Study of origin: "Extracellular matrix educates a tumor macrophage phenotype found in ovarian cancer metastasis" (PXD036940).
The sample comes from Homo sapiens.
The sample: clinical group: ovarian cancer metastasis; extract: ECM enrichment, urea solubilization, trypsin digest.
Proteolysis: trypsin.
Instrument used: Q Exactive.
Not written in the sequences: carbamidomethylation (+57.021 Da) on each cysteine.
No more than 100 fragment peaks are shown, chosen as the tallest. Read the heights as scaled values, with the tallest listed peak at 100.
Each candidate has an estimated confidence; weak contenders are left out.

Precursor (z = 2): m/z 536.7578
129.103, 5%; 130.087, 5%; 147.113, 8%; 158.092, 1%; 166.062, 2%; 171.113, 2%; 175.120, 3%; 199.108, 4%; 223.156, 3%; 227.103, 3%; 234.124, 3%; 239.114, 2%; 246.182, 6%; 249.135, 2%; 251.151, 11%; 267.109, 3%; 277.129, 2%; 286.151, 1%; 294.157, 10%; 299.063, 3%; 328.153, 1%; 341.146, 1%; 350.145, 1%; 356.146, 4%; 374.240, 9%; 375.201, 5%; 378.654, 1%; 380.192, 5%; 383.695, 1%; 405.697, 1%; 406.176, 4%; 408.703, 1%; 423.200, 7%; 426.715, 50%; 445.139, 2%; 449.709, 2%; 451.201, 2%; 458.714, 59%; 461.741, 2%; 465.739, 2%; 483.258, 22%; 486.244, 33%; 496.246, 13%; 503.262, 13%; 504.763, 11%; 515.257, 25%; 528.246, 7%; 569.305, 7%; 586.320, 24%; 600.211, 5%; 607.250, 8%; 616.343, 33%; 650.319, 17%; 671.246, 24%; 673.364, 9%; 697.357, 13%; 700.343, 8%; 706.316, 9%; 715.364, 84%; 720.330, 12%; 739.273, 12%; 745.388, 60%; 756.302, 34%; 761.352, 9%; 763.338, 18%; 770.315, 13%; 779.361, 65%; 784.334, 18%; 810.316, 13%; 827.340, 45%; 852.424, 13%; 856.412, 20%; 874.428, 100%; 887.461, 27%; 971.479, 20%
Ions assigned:
  147.113 y1 +K
  246.182 y2 +V
  374.240 y4 +GA
  650.319 y6 +M[Oxidation]E
  779.361 y7 +E
  458.714 y8++ +H
  294.157 b2 +[Carbamyl]-LH
  423.200 b3 +E
  350.145 b5++ +M[Oxidation]E
  756.302 b6 +G
  378.654 b6++
  827.340 b7 +A
  130.087 y1-NH3
  586.320 y6-CH4SO
  715.364 y7-CH4SO
  761.352 y7-H2O
  852.424 y8-CH4SO
  426.715 y8-CH4SO++
  449.709 y8-H2O++
  763.338 b7-CH4SO
  129.103 a1
  504.763 prec-CH4SO++
  528.246 prec-NH3++
Potential peptides:
  [Carbamyl]-LHEM[Oxidation]EGAVK	fairly high
Molecular formula: C44H73N13O16S
Calculated mass: 1071.5019 Da
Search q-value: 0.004
Order taken from the database: M4-E5